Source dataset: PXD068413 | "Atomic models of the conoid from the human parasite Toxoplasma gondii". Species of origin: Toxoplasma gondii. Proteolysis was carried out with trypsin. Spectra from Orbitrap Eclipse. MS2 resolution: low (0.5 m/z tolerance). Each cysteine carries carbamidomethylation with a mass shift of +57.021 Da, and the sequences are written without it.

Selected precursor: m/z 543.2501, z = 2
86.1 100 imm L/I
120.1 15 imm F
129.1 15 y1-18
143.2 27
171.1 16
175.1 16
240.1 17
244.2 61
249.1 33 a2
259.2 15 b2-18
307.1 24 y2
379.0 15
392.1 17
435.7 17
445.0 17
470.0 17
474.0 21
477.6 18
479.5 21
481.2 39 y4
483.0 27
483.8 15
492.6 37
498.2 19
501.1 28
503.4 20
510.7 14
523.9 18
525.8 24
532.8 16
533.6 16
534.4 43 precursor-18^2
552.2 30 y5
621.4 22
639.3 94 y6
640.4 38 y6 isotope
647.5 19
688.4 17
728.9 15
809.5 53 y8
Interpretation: EFGISASSCK 99%
Elemental formula: C45H72N12O17S
Calculated mass: 1084.4859 Da
Error: -0.2 ppm
Share of listed intensity explained: 46%
Backbone bonds with an ion: 5 of 9
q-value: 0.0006
Measured neutral mass: 1084.486 Da
Stretches of unproven order: E1-F2, G3-I4, C9-K10